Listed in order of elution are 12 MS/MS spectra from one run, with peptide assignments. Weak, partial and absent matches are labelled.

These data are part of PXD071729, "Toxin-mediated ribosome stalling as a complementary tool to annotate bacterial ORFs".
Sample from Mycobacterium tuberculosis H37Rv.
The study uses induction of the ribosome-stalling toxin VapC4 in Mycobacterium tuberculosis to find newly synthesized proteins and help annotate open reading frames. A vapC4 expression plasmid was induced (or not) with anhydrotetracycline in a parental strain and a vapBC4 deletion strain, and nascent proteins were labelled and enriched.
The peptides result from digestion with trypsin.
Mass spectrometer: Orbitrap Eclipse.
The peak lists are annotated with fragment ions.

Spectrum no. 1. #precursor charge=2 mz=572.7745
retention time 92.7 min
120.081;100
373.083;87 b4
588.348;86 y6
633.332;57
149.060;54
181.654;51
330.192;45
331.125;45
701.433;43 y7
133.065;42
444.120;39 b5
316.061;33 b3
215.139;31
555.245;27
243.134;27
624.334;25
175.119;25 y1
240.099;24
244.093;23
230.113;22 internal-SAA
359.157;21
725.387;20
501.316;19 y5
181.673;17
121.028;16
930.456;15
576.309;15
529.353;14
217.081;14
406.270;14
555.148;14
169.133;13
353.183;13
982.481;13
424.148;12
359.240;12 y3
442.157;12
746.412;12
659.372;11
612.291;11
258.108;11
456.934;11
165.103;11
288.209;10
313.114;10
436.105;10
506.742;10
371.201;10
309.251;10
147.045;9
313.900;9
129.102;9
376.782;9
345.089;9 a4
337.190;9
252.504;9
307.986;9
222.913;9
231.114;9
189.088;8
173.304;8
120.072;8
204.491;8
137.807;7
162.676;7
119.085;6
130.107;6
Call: C(+39.99)DGGALSAAALR (70%) / none of these (30%)

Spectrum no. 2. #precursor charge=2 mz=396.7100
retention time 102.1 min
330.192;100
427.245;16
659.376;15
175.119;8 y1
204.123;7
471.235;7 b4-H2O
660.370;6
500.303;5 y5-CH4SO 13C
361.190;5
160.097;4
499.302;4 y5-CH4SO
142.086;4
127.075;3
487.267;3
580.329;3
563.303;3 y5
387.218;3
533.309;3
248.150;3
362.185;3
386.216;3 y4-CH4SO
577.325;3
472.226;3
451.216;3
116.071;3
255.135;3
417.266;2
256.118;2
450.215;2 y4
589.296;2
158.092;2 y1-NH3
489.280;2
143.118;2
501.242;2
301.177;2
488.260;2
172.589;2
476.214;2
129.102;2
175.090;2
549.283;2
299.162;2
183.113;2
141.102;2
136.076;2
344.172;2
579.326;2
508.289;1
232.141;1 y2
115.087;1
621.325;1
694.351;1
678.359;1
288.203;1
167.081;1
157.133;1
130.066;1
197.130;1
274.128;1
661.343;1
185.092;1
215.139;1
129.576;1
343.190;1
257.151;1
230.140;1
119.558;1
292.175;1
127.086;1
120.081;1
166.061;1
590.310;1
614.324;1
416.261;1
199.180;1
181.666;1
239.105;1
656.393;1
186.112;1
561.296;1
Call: DLIM(+15.99)AGR at M+1 (50%) / none of these (50%)

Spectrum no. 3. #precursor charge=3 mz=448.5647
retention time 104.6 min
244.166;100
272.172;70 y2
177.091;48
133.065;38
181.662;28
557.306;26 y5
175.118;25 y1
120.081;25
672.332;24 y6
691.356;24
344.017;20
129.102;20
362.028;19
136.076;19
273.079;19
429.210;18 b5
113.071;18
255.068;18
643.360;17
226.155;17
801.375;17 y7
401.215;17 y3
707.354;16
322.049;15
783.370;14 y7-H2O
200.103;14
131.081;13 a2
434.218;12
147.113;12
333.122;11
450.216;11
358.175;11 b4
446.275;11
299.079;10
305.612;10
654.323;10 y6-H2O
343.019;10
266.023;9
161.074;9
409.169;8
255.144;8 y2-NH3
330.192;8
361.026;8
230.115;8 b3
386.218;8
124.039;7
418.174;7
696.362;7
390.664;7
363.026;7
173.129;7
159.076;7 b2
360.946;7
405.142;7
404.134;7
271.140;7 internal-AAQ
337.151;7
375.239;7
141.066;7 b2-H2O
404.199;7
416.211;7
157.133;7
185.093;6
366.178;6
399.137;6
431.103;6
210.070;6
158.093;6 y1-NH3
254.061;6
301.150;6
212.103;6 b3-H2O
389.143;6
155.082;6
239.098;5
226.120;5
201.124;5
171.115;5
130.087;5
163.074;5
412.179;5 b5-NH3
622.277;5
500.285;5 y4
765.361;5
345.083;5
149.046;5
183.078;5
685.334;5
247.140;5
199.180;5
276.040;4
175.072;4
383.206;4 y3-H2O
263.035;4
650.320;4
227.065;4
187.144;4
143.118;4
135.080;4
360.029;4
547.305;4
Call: SAAQAIEDGVEPR at M+1 (90%)
Modifications: none
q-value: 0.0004
Species: Mycobacterium tuberculosis

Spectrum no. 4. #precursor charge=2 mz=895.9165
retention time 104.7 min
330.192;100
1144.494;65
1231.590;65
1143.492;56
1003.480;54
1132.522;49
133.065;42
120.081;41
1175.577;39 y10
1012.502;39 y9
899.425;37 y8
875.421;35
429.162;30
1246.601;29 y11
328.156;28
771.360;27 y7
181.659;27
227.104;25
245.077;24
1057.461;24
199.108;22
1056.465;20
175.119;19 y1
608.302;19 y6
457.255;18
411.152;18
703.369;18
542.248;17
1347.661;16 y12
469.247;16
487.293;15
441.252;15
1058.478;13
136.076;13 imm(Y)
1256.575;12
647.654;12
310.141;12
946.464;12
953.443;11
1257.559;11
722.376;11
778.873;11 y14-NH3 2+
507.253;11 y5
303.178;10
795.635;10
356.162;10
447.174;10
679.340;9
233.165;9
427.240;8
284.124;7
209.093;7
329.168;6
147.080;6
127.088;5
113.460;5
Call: DTPETAYLQYTSGSTR at M+1 (99%)
Modifications: none
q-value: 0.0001
Species: Mycobacterium tuberculosis
Likely also present: DETTIVEGAGDTDAIAGR, 2+, precursor 895.92. Ions: b2 245.077, y3 303.178, b4 447.174, y9 875.421, y10 946.464, y11 1003.480, y12 1132.522, y13 1231.590

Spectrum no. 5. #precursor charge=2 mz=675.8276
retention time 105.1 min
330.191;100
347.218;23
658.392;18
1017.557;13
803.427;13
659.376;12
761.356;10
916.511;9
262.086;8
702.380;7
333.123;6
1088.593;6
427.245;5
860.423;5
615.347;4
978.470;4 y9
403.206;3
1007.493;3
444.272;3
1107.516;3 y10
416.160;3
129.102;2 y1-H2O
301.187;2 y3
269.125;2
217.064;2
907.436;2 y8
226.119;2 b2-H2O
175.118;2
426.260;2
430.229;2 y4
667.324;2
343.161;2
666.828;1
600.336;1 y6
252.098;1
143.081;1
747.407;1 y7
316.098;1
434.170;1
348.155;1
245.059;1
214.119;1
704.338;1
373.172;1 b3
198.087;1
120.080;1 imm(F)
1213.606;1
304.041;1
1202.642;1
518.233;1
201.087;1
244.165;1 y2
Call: DKEAC(+57.02)FAVEGPK (90%)
Modifications: carbamidomethylation on C5
Precursor error: +8.9 ppm
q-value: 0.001
Species: Bos taurus

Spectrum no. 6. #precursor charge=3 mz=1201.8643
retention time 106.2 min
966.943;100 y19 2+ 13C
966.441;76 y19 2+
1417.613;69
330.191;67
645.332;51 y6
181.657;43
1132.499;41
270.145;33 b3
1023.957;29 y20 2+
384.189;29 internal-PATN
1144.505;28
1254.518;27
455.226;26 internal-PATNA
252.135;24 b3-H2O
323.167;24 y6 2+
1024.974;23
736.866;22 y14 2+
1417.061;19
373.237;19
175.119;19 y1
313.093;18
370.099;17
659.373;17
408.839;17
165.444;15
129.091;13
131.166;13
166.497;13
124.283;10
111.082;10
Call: TAPATNAAAPTEAGDTDDGAESDASTERPADTSNPAR at M+2 (55%) / none of these (45%)

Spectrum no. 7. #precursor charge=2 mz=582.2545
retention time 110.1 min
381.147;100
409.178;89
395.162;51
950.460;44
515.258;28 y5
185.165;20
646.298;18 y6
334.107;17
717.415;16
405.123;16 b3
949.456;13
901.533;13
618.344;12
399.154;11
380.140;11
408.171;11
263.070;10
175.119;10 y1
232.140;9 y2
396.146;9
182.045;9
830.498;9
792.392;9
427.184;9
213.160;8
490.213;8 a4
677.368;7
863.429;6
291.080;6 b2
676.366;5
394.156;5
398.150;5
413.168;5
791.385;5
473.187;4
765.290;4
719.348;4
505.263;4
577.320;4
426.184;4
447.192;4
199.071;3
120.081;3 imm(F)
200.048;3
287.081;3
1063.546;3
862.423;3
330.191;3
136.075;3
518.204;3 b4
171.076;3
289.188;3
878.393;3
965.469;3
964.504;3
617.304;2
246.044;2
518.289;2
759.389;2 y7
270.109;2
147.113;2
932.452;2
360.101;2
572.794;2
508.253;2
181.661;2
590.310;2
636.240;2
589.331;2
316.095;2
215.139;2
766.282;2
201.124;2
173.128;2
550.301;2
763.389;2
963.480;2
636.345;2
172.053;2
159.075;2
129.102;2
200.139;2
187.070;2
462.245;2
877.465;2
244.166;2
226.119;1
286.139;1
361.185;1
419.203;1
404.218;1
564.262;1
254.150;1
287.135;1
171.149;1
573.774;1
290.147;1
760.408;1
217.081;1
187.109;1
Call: C(+39.99)FNIMPADGR (40%) / none of these (60%)

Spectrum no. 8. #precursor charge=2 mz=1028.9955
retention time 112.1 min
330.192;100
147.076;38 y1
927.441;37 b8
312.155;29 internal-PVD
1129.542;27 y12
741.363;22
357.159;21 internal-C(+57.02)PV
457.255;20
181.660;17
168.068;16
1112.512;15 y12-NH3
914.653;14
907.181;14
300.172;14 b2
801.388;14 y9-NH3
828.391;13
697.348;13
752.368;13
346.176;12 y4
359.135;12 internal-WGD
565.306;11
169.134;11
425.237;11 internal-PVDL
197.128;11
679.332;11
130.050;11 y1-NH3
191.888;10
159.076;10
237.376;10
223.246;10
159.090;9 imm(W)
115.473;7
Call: LWGDC(+57.02)PVVPVDLSANSAGAQ at M+1 (60%) / none of these (40%)

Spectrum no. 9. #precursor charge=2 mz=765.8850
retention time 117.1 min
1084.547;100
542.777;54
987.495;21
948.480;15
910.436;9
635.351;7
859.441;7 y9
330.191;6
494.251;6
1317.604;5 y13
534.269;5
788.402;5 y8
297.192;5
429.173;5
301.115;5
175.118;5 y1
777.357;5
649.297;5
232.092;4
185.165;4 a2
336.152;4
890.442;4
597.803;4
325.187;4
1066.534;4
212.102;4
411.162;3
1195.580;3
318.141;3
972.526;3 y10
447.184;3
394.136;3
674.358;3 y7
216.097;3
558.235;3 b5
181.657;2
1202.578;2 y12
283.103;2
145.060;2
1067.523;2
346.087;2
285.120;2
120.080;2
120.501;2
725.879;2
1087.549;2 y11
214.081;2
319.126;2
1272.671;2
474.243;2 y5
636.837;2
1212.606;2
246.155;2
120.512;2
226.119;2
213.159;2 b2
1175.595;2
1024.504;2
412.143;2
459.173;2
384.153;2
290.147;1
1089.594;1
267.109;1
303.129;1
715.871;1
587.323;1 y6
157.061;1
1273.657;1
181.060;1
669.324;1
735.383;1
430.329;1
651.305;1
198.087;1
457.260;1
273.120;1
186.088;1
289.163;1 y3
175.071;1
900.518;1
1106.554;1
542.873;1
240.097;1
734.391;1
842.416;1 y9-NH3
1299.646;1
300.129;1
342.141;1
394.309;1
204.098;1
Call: LVDDDLANSLANGGR at M+1 (90%)
Modifications: none
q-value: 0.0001
Species: Mycobacterium tuberculosis

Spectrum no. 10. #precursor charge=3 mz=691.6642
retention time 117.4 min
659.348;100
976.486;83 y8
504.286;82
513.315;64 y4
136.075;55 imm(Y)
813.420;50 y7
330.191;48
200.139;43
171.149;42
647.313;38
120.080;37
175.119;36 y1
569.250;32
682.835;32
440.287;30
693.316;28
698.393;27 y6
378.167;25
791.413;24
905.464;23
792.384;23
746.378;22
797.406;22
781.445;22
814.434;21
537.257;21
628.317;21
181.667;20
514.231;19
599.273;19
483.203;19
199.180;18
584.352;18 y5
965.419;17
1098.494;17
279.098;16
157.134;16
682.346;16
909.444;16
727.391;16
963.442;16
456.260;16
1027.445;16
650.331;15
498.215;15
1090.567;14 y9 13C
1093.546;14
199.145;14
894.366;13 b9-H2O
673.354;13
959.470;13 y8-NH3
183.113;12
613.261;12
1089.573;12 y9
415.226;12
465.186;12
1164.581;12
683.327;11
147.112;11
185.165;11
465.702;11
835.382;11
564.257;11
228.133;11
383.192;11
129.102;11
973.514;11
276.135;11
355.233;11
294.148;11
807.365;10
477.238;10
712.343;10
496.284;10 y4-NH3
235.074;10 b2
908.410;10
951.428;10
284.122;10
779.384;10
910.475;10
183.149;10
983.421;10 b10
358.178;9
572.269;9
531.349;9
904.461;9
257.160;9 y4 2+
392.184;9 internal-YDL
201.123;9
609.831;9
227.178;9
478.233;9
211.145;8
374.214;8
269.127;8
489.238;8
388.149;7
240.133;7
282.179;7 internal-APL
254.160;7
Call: SM(+15.99)YDLAGGTAIYDNAPLQR at M+1 (90%)
Modifications: oxidation on M2
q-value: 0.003
Species: Mycobacterium tuberculosis

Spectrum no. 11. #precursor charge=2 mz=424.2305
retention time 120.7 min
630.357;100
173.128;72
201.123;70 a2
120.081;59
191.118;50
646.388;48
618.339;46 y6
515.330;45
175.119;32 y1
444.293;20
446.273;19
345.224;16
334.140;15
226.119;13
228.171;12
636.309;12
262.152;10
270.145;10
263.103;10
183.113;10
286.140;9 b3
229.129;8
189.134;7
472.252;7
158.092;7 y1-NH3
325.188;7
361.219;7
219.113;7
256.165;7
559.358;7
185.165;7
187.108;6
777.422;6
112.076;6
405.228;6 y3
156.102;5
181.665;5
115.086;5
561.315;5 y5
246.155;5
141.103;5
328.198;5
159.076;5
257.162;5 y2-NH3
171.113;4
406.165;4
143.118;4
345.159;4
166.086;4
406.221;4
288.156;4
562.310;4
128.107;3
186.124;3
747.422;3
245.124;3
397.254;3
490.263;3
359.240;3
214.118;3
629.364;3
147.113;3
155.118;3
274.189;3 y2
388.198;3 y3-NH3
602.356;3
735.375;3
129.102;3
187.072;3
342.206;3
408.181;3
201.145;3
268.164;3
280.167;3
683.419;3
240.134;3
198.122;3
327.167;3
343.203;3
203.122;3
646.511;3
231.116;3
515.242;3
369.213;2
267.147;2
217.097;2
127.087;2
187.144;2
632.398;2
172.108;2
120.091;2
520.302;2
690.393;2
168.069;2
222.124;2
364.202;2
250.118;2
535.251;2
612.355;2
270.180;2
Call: DIGGVMVR at M+1 (55%) / none of these (45%)

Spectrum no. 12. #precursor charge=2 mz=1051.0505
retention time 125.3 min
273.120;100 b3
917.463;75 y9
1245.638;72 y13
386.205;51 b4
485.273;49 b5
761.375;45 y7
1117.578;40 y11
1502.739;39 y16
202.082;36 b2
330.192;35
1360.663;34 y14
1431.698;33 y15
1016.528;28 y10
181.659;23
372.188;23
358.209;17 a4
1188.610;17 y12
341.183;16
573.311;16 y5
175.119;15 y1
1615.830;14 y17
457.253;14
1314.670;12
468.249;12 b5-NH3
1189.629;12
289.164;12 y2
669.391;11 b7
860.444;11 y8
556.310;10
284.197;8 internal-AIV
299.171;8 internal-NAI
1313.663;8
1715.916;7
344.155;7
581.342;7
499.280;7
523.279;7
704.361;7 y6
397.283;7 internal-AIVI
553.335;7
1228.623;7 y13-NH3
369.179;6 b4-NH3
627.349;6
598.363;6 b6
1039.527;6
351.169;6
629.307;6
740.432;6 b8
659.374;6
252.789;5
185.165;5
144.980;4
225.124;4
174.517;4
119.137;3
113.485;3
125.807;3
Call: SNAIVIAADGATVGVGMGQVNR at M+1 (99%)
Modifications: none
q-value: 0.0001
Species: Mycobacterium tuberculosis